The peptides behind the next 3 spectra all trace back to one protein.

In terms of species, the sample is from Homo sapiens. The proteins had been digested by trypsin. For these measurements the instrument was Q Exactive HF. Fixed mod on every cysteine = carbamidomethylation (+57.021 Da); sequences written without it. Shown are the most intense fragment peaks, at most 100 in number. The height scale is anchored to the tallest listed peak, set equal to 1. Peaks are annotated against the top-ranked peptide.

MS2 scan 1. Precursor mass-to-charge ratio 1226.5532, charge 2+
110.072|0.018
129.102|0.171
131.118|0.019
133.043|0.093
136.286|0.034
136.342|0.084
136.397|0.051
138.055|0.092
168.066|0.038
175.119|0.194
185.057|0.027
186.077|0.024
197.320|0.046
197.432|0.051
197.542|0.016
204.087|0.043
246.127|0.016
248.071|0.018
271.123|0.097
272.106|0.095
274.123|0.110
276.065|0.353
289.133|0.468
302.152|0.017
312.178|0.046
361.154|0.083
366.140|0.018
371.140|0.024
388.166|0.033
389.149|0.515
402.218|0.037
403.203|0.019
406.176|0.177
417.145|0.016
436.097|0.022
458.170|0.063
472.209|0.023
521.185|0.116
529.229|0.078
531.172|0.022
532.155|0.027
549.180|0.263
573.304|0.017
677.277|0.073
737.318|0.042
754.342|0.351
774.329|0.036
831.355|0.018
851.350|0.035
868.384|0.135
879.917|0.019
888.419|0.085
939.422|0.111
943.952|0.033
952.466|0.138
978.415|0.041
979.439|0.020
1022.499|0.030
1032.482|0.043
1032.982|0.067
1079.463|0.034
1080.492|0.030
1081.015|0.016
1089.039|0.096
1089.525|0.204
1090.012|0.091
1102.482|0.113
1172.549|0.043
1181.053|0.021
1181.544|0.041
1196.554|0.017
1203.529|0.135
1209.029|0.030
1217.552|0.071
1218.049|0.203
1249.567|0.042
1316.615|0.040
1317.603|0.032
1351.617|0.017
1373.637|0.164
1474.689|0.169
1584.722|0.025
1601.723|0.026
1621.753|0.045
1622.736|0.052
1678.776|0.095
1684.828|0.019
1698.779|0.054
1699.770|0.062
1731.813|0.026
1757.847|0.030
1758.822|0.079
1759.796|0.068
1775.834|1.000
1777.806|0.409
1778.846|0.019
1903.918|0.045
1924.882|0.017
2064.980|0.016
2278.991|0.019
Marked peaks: 175.119 is y1 +R; 312.178 is y2 +H; 472.209 is y3 +C; 529.229 is y4 +G; 754.342 is y6 +PQ; 868.384 is y7 +N; 939.422 is y8 +A; 1102.482 is y9 +Y; 1203.529 is y10 +T; 1316.615 is y11 +L; 1373.637 is y12 +G; 1474.689 is y13 +T; 1621.753 is y14 +F; 1678.776 is y15 +G; 1775.834 is y16 +P; 888.419 is y16^2+; 1903.918 is y17 +K; 952.466 is y17^2+; 1032.482 is y18^2+ +C; 276.065 is b2 +CD; 389.149 is b3 +L; 549.180 is b4 +C; 677.277 is b5 +K; 774.329 is b6 +P; 831.355 is b7 +G; 978.415 is b8 +F; 1079.463 is b9 +T; 1249.567 is b11 +GL; 1584.722 is b14 +TYA; 737.318 is y6-NH3; 851.350 is y7-NH3; 943.952 is y17-NH3^2+; 371.140 is b3-H2O; 531.172 is b4-H2O; 1777.806 is b16-H2O; 133.043 is a1; 248.071 is a2; 361.154 is a3; 521.185 is a4; 1217.552 is p-H2O^2+; 1218.049 is p-NH3^2+; 246.127 is int(LC-CO); 274.123 is int(LC); 289.133 is int(CK); 302.152 is int(PGF); 402.218 is int(LCK); 573.304 is int(PGFTGL); 110.072 is imm H; 1032.982 is y18^2+ isotope
Plausible peptides:
  CDLCKPGFTGLTYANPQGCHR | near certain

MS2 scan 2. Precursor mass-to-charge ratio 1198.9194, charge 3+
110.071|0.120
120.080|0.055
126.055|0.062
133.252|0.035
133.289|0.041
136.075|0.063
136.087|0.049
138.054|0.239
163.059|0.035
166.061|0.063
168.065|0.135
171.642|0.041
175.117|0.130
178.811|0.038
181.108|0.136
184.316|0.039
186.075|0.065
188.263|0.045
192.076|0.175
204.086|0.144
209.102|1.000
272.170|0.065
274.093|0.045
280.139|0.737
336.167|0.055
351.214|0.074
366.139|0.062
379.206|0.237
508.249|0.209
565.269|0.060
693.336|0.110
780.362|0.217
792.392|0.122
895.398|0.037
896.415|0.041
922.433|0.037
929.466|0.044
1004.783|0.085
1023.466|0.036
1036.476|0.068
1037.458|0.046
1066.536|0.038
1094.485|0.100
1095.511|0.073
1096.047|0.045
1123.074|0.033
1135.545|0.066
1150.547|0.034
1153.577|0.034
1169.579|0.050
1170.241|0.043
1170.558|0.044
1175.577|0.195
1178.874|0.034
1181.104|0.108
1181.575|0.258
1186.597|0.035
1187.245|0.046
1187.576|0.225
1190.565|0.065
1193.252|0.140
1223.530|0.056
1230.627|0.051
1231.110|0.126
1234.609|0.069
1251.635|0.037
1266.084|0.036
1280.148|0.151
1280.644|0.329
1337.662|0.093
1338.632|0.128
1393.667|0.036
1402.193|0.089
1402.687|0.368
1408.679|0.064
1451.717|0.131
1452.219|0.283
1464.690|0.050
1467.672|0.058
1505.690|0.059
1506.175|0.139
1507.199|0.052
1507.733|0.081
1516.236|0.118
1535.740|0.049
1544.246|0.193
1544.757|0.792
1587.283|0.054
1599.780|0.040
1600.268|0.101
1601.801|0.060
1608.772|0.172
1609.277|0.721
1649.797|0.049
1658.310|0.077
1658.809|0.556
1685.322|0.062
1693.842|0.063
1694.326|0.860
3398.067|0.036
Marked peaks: 175.117 is y1 +R; 780.362 is y7; 895.398 is y8 +D; 1023.466 is y9 +Q; 1094.485 is y10 +A; 1223.530 is y11 +E; 1464.690 is y13 +LQ; 1535.740 is y14 +A; 1181.104 is y22^2+; 1230.627 is y23^2+ +V; 1280.148 is y24^2+ +V; 1337.662 is y25^2+ +D; 1402.193 is y26^2+ +E; 1451.717 is y27^2+ +V; 1544.246 is y29^2+ +GQ; 1608.772 is y30^2+ +E; 1658.310 is y31^2+ +V; 1693.842 is y32^2+ +A; 209.102 is b2 +AH; 280.139 is b3 +A; 379.206 is b4 +V; 508.249 is b5 +E; 565.269 is b6 +G; 693.336 is b7 +Q; 792.392 is b8 +V; 1036.476 is b10 +ED; 1135.545 is b11 +V; 1234.609 is b12 +V; 1186.597 is b23^2+; 1393.667 is y26-NH3^2+; 1599.780 is y30-H2O^2+; 1600.268 is y30-NH3^2+; 1649.797 is y31-NH3^2+; 1685.322 is y32-NH3^2+; 1658.809 is b32-NH3^2+; 181.108 is a2; 351.214 is a4; 1193.252 is p-NH3^3+; 110.071 is imm H; 1280.644 is y24^2+ isotope; 1452.219 is y27^2+ isotope
Plausible peptides:
  AHAVEGQVEDVVGNLRQGTVALQEAQDTMQGTSR | near certain

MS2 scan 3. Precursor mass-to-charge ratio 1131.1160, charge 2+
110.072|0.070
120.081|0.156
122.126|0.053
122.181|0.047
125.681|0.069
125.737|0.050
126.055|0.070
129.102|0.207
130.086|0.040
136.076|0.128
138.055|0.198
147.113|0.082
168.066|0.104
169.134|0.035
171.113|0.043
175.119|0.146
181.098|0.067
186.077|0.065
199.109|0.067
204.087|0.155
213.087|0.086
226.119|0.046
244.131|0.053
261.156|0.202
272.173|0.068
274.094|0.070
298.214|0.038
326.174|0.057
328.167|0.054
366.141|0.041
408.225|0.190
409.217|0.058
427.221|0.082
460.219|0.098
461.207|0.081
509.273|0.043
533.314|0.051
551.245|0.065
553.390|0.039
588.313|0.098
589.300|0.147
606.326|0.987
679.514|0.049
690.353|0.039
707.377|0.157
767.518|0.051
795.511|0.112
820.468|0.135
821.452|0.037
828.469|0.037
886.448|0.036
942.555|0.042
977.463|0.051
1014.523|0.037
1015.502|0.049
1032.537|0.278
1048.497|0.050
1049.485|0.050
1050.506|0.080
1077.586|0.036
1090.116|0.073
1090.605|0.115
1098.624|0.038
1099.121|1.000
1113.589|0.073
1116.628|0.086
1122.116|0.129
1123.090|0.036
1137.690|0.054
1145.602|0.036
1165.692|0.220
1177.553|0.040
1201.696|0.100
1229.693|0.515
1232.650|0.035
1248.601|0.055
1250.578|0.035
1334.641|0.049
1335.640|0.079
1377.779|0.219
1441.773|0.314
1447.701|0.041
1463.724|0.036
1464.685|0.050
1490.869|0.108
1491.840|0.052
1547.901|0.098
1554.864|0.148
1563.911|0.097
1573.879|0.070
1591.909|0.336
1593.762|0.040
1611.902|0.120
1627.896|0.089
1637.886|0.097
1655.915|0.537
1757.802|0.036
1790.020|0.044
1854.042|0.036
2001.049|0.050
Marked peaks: 147.113 is y1 +K; 261.156 is y2 +N; 408.225 is y3 +F; 509.273 is y4 +T; 606.326 is y5 +P; 707.377 is y6 +T; 820.468 is y7 +L; 1032.537 is y9 +PD; 1145.602 is y10 +L; 1232.650 is y11 +S; 553.390 is b5; 795.511 is b7 +LE; 942.555 is b8 +M[Oxidation]; 1116.628 is b10 +SS; 1229.693 is b11 +L; 1441.773 is b13 +PD; 1554.864 is b14 +L; 1655.915 is b15 +T; 828.469 is b15^2+; 2001.049 is b18 +PTF; 129.102 is y1-H2O; 130.086 is y1-NH3; 244.131 is y2-NH3; 588.313 is y5-H2O; 589.300 is y5-NH3; 690.353 is y6-NH3; 1014.523 is y9-H2O; 1015.502 is y9-NH3; 1165.692 is b11-CH4SO; 1377.779 is b13-CH4SO; 1490.869 is b14-CH4SO; 1591.909 is b15-CH4SO; 1637.886 is b15-H2O; 1790.020 is b17-CH4SO; 767.518 is a7; 1201.696 is a11; 1099.121 is p-CH4SO^2+; 1122.116 is p-H2O^2+; 171.113 is int(VA); 181.098 is int(TP-H2O); 199.109 is int(TP); 213.087 is int(PD); 326.174 is int(LPD); 427.221 is int(PDLT); 460.219 is int(PTFN); 120.081 is imm F
Plausible peptides:
  LVALRLEM[Oxidation]SSLPDLTPTFNK | near certain

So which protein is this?
Laminin subunit beta-3 (LAMB3, Q13751).

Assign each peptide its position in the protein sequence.
CDLCKPGFTGLTYANPQGCHR (410-430), LVALRLEMSSLPDLTPTFNK (767-786), AHAVEGQVEDVVGNLRQGTVALQEAQDTMQGTSR (973-1006).

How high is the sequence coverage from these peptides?
Coverage 6% (75/1172 residues).